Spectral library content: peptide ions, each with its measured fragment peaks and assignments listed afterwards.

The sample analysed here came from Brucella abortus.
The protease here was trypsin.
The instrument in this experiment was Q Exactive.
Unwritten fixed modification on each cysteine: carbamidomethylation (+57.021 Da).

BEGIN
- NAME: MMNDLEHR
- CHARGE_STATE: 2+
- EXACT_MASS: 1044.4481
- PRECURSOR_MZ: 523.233
m/z	Int. [%]	ion
129.10	1.3
139.09	1.3
141.07	2.5
142.07	4.1
167.08	28.3
169.13	1.4
175.12	8.7	y1
181.06	2.5
185.09	4.2
187.09	14.3
190.07	1.4
198.09	1.1
208.07	3.5
209.06	1.1
212.23	2.5
226.08	15.5
235.09	9.9	a2
246.09	4.8
263.09	2.5	b2
264.10	2.7
281.13	4.4
291.11	1.3
292.09	1.2
301.06	1.4
309.12	1.1
312.18	9.6	y2
338.15	7.3
347.14	1.1
348.13	14.6
349.11	10.2
364.16	3.4
365.14	1.8
366.14	15.3
374.15	38.1
375.13	22.1
382.17	6.8
392.16	100.0
393.14	1.1
410.17	12.6
441.22	3.0	y3
457.71	1.2	y7^2+
477.25	2.6
508.23	2.0
554.30	8.4	y4
669.33	4.0	y5
766.35	3.2	y6-NH3
783.38	20.3	y6
914.42	9.8	y7
925.39	1.1
993.49	1.3
END
Reliability: 0.99

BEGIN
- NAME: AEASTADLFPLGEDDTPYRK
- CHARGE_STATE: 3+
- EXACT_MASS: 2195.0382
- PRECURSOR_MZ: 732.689
m/z	Int. [%]	ion
120.08	24.8	immonium F
129.10	4.3	y1-H2O
141.10	2.9
147.11	3.7	y1
155.08	15.8
169.10	3.5
171.08	2.7
173.09	60.4	a2
183.15	10.1
185.13	3.2
201.09	89.8	b2
226.12	7.8
229.12	4.0	int(DL)
242.11	10.4
249.12	8.5
270.11	4.1	int(EAS-H2O)
272.13	21.1	b3
288.12	14.1	int(EAS)
300.16	15.1	int(ADL)
313.15	2.7
339.13	2.7
357.15	3.6
375.15	4.0	int(STAD)
401.21	3.2
424.18	3.5
446.22	7.1
452.22	3.1
456.23	2.7
470.23	3.1
488.23	3.0
512.24	3.2	y8^2+
541.26	2.7
559.27	2.6
563.33	14.5	y4
594.31	14.3
618.31	7.9
636.81	4.0	y11-H2O^2+
645.82	62.3	y11^2+
664.38	18.4	y5
719.35	22.4	y12^2+
719.86	16.2
724.36	2.9
775.90	5.6	y13^2+
779.40	11.9	y6
831.46	3.4
833.41	7.4	y14^2+
856.93	4.1
868.94	2.9	y15^2+
869.44	4.3	y15^2+ isotope
894.43	12.6	y7
962.96	3.4	y17^2+
963.47	8.1
998.49	2.8	y18^2+
1018.53	2.6
1019.52	10.5
1023.48	3.9	y8
1080.50	29.8	y9
1162.55	7.3
1163.54	4.4
1187.63	8.5
1193.58	12.6	y10
1272.62	3.3	y11-H2O
1290.64	100.0	y11
1437.70	18.4	y12
END
Reliability: 0.99

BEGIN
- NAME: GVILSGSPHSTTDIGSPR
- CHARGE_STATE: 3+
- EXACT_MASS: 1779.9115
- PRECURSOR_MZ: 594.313
m/z	Int. [%]	ion
129.10	56.3	a2
136.08	4.4
157.10	23.3	b2
159.09	6.4
166.06	5.8
175.12	4.5	y1
199.18	30.2	int(IL-CO)
201.12	7.1	int(LS)
207.12	13.0	int(PH-CO)
225.16	13.7
227.18	12.8	int(IL)
235.12	37.2	int(PH)
244.09	6.1
255.15	8.0	y2-NH3
270.18	48.4	b3
272.17	4.3	y2
285.01	5.7
305.13	5.4
322.15	8.3	int(SPH)
345.17	4.6
355.07	13.2
356.07	14.9
416.23	28.3	y4
466.21	6.1
526.76	5.8	y10-H2O^2+
529.31	52.1	y5
535.77	25.7	y10^2+
540.76	7.0
575.28	22.7	y11-H2O^2+
584.29	69.1	y11^2+
627.80	4.7	y12^2+
644.34	14.0	y6
647.31	15.0	y13-H2O^2+
654.31	7.5
690.83	14.7	y14-H2O^2+
691.33	16.3	y14-NH3^2+
699.83	66.2	y14^2+
745.38	17.6	y7
747.37	21.9	y15-H2O^2+
756.38	42.7	y15^2+
812.92	8.1	y16^2+
840.37	16.8
846.44	34.2	y8
854.38	4.5
897.44	4.4
915.45	6.6	y9-H2O
933.47	100.0	y9
968.41	6.0
969.41	6.7
983.44	6.2
1070.52	27.4	y10
1167.58	27.6	y11
END
Reliability: 0.99

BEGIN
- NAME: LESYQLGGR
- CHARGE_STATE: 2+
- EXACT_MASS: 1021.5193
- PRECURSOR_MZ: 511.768
m/z	Int. [%]	ion
120.08	1.2
130.09	1.3
136.08	11.8	immonium Y
158.09	2.0	y1-NH3
169.13	1.2
175.12	7.3	y1
197.13	4.5
199.07	2.1
209.14	2.3
213.24	2.2
215.14	48.1	a2
223.11	9.0	int(SY-CO)
232.14	1.4	y2
237.14	2.4
243.13	22.8	b2
251.10	1.8	int(SY)
283.14	4.5
289.17	16.8	y3
292.13	1.9	int(YQ)
312.16	4.1	b3-H2O
330.17	4.6	b3
379.16	5.7	int(SYQ)
385.22	2.3	y4-NH3
402.25	17.7	y4
530.31	18.5	y5
693.37	17.1	y6
762.38	1.8
763.37	1.9	y7-NH3
780.40	100.0	y7
891.43	7.3	y8-H2O
909.45	24.4	y8
END
Reliability: 0.99